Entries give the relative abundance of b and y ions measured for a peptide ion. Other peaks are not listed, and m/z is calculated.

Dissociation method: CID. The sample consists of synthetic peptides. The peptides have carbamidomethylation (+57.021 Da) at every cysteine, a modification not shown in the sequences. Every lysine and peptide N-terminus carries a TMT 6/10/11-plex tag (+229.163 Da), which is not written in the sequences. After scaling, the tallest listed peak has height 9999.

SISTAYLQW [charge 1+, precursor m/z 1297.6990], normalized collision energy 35
[
430.29[400] [b2+];
517.32[500] [b3+];
618.37[1100] [b4+];
689.40[3000] [b5+];
852.47[6098] [b6+];
868.42[100] [y7+];
965.55[6201] [b7+];
981.50[100] [y8+];
1093.61[9999] [b8+]
]

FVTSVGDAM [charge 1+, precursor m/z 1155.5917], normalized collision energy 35
[
377.24[600] [b1+];
476.31[1200] [b2+];
577.35[1200] [b3+];
664.39[1899] [b4+];
763.46[1899] [b5+];
820.48[1000] [b6+];
935.50[9999] [b7+];
1006.54[3601] [b8+]
]

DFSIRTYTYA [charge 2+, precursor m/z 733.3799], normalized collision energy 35
[
253.12[928] [y2+];
345.20[6288] [b1+];
354.17[206] [y3+];
424.75[2783] [b5++];
444.23[619] [y7++];
475.27[1237] [b6++];
487.75[619] [y8++];
492.27[1649] [b2+];
517.23[206] [y4+];
556.80[1753] [b7++];
561.28[1031] [y9++];
579.30[3506] [b3+];
607.32[5668] [b8++];
618.28[309] [y5+];
688.86[7734] [b9++];
692.38[4021] [b4+];
774.38[1546] [y6+];
848.48[825] [b5+];
887.46[1546] [y7+];
949.53[309] [b6+];
974.49[2885] [y8+];
1112.59[721] [b7+];
1121.56[9999] [y9+];
1213.64[1134] [b8+]
]

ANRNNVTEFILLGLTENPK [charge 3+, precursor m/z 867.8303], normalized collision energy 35
[
343.20[200] [b4++];
376.28[1400] [y1+];
473.33[4199] [y2+];
550.83[100] [y8++];
564.80[500] [b8++];
571.35[100] [b3+];
587.37[1999] [y3+];
607.37[100] [y9++];
638.34[900] [b9++];
663.91[200] [y10++];
685.39[200] [b4+];
694.88[2900] [b10++];
716.41[1800] [y4+];
737.45[400] [y11++];
751.42[3798] [b11++];
799.44[600] [b5+];
801.97[300] [y12++];
807.96[7402] [b12++];
817.46[3601] [y5+];
836.47[9999] [b13++];
852.49[1100] [y13++];
893.01[2600] [b14++];
898.51[200] [b6+];
930.55[1100] [y6+];
943.54[2600] [b15++];
959.05[200] [y15++];
987.57[3100] [y7+];
999.55[1300] [b7+];
1008.06[2099] [b16++];
1016.07[100] [y16++];
1065.08[3798] [b17++];
1094.12[200] [y17++];
1100.65[900] [y8+];
1113.61[900] [b18++];
1128.60[500] [b8+];
1151.14[100] [y18++];
1213.74[1100] [y9+];
1275.66[200] [b9+];
1326.82[100] [y10+];
1388.75[200] [b10+];
1501.83[300] [b11+];
1614.92[200] [b12+];
1671.94[100] [b13+]
]

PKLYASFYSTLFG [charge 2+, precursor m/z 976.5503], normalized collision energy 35
[
559.85[390] [b6++];
633.39[1299] [b7++];
684.48[519] [b2+];
687.33[130] [y6+];
714.92[5585] [b8++];
758.43[8959] [b9++];
797.56[649] [b3+];
808.96[5195] [b10++];
813.44[9999] [y12++];
834.40[519] [y7+];
865.50[5971] [b11++];
921.44[5712] [y8+];
939.03[4934] [b12++];
960.63[1039] [b4+];
1031.67[909] [b5+];
1118.70[390] [b6+];
1265.77[519] [b7+];
1428.83[649] [b8+]
]

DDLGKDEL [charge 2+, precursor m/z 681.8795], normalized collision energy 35
[
345.20[1100] [b1+];
460.22[3701] [b2+];
494.30[700] [b5++];
509.78[300] [y7++];
551.81[9999] [b6++];
573.31[600] [b3+];
616.33[4299] [b7++];
630.33[300] [b4+];
733.43[200] [y4+];
790.45[900] [y5+];
903.53[3501] [y6+];
1018.56[1200] [y7+]
]

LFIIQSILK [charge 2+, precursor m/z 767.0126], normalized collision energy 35
[
343.25[3999] [b1+];
376.28[4699] [y1+];
489.36[5400] [y2+];
490.32[9501] [b2+];
602.44[2900] [y3+];
603.41[9999] [b3+];
689.48[6899] [y4+];
716.49[6401] [b4+];
817.53[5800] [y5+];
844.55[4499] [b5+];
930.62[9101] [y6+];
931.58[5600] [b6+];
1043.70[4399] [y7+];
1044.67[3701] [b7+];
1157.75[3000] [b8+];
1190.77[6000] [y8+]
]

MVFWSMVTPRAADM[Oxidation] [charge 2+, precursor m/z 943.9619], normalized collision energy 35
[
361.21[500] [b1+];
460.28[700] [b2+];
579.26[200] [y5+];
607.35[800] [b3+];
676.31[300] [y6+];
732.89[200] [b10++];
768.41[200] [b11++];
777.36[400] [y7+];
793.43[600] [b4+];
803.93[200] [b12++];
861.44[9999] [b13++];
876.42[300] [y8+];
880.46[700] [b5+];
1007.46[200] [y9+];
1011.50[400] [b6+];
1094.50[500] [y10+];
1110.57[800] [b7+];
1211.62[900] [b8+];
1280.58[400] [y11+];
1427.64[400] [y12+];
1526.71[200] [y13+]
]

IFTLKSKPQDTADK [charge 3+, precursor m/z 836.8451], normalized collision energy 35
[
343.25[1279] [b1+];
376.28[6977] [y1+];
490.32[1047] [b2+];
491.30[814] [y2+];
502.27[233] [y7++];
531.36[465] [b5++];
562.34[581] [y3+];
574.88[233] [b6++];
591.37[814] [b3+];
663.39[8373] [y4+];
680.90[930] [y8++];
704.45[698] [b4+];
724.41[1047] [y9++];
753.50[9999] [b7++];
778.41[1395] [y5+];
802.03[116] [b8++];
866.06[698] [b9++];
903.04[930] [y10++];
906.47[349] [y6+];
923.57[9765] [b10++];
959.58[698] [y11++];
974.10[581] [b11++];
1003.53[7675] [y7+];
1010.11[2093] [y12++];
1061.71[1511] [b5+];
1067.13[6625] [b13++];
1083.64[3022] [y13++];
1148.74[698] [b6+];
1360.78[233] [y8+];
1447.82[465] [y9+];
1506.00[698] [b7+];
1846.14[116] [b10+]
]

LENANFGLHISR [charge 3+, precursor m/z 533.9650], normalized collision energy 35
[
175.12[500] [y1+];
256.65[4699] [y4++];
262.15[1600] [y2+];
313.19[900] [y5++];
341.70[1500] [y6++];
343.25[1000] [b1+];
375.24[4699] [y3+];
415.24[3300] [y7++];
472.30[2300] [b2+];
507.78[1800] [y9++];
512.29[9999] [y4+];
564.80[500] [y10++];
586.34[3798] [b3+];
613.33[3999] [b9++];
625.38[3200] [y5+];
629.32[700] [y11++];
657.38[3701] [b4+];
669.87[1999] [b10++];
682.40[8300] [y6+];
713.39[1000] [b11++];
771.42[6298] [b5+];
829.47[2099] [y7+];
918.49[700] [b6+];
943.51[500] [y8+];
975.51[2099] [b7+];
1088.59[1500] [b8+]
]